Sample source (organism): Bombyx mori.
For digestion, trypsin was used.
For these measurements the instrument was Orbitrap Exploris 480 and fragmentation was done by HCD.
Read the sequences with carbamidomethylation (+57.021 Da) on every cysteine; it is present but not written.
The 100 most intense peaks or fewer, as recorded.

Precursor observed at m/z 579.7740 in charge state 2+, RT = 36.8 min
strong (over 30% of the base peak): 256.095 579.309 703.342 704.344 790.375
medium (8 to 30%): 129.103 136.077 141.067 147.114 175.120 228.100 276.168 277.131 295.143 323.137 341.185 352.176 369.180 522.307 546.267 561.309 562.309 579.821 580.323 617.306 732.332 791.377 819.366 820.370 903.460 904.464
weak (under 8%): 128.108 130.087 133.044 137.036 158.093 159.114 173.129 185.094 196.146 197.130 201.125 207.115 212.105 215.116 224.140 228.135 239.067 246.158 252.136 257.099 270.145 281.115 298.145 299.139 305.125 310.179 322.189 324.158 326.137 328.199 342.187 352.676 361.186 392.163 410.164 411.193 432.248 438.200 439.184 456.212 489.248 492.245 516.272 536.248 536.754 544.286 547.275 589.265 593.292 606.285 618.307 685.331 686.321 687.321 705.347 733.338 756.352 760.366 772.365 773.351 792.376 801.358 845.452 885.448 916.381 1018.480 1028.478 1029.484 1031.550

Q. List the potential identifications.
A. {"(+26)-NDLSPNSETR": 0.85}

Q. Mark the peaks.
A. y1 (175.120), y2 (276.168), y4 (492.245), y5 (606.285), y6 (703.342), y6++ (352.176), y7 (790.375), y8 (903.460), y9 (1018.480), b1 (141.067), b2 (256.095), b3 (369.180), b4 (456.212), y1-NH3 (158.093), y5-NH3 (589.265), y6-H2O (685.331), y6-NH3 (686.321), y7-H2O (772.365), y7-NH3 (773.351), y8-H2O (885.448), b2-NH3 (239.067), b4-H2O (438.200), b4-NH3 (439.184), a2 (228.100), a3 (341.185), LS-CO internal (173.129), SP internal (185.094), LS internal (201.125), PN internal (212.105), SPN internal (299.139), b2 13C (257.099), a3 13C (342.187), y6++ 13C (352.676), y6-NH3 13C (687.321), y6 13C (704.344), y6 13C2 (705.347), y7 13C (791.377), y7 13C2 (792.376), y8 13C (904.464)